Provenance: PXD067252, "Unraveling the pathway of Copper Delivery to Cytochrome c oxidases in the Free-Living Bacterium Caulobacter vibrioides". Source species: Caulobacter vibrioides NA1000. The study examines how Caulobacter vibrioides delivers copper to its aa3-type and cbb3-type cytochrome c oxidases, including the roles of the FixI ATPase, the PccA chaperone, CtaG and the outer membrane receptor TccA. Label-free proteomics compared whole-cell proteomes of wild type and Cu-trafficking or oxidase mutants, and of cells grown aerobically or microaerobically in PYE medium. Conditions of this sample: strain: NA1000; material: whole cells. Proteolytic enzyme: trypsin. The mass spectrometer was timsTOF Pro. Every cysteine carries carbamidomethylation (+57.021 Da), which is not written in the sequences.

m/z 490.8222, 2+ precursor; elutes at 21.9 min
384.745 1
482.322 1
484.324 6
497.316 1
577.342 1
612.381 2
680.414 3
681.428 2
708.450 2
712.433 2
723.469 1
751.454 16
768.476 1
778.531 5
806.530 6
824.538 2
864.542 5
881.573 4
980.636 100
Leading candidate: VLAGRPVLR
Estimated confidence: 99%
Could also be: none in contention
Modifications: none
Molecular formula: C44H81N15O10
Precursor error: +0.8 ppm
Bonds covered: 4 of 8
Protein match: Bifunctional enzyme IspD/IspF (ispDF, B8GW85)
Species: Caulobacter vibrioides
Precursor neutral mass: 979.630 Da
Order not fixed by the main ion series: A3-R5, P6-L8
Fragment ions: y7^2 384.745, y4 484.324, b5 497.316, b6-17 577.342, y6-17 680.414, y7-17 751.454, y7 768.476, a8 778.531, b8 806.530, y8-17 864.542, y8 881.573, parent 980.636